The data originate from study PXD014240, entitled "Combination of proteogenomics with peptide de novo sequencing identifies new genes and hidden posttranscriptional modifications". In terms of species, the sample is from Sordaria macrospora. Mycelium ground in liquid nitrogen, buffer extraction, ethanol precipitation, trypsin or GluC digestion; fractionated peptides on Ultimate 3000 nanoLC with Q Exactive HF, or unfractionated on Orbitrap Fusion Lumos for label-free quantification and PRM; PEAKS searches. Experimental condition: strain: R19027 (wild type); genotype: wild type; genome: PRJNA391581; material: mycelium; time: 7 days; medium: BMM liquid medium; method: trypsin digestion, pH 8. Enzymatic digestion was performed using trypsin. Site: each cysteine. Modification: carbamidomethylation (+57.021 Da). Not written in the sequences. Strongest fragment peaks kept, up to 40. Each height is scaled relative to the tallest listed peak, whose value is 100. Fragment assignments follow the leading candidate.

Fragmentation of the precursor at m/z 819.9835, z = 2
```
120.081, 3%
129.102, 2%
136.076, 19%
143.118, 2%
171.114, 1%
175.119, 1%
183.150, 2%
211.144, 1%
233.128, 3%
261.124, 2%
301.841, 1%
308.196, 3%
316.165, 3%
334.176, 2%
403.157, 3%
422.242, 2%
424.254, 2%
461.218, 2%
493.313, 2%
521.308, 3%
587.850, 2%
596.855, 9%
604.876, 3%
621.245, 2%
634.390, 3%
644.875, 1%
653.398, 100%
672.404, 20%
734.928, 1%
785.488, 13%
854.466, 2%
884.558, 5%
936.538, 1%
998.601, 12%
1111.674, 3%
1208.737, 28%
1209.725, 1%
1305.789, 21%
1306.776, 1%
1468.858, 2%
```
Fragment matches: 672.40 -> y6, 785.49 -> y7, 884.56 -> y8, 998.60 -> y9, 1111.67 -> y10, 1208.74 -> y11, 604.88 -> y11²⁺, 1305.79 -> y12, 653.40 -> y12²⁺, 1468.86 -> y13, 734.93 -> y13²⁺, 171.11 -> b2, 334.18 -> b3, 316.17 -> b3-H2O, 143.12 -> a2, 183.15 -> int. PI-CO, 211.14 -> int. PI, 233.13 -> int. YP-CO, 261.12 -> int. YP, 308.20 -> int. PPI, 422.24 -> int. PPIN, 424.25 -> int. PINV, 521.31 -> int. PPINV, 634.39 -> int. PPINVL, 136.08 -> imm(Y)
ID: GIYPPINVLPSLSRL
Certainty: firm, 99%
Other possibilities: none found
Chemical formula: C77H127N19O20
Theoretical neutral mass: 1637.9505 Da
Error: +1.2 ppm
Bonds covered: 8 of 14
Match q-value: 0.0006
Neutral mass: 1637.952 Da
Specificity: one end was not made by the enzyme
Stretches of unproven order: G1-I2, P10-L15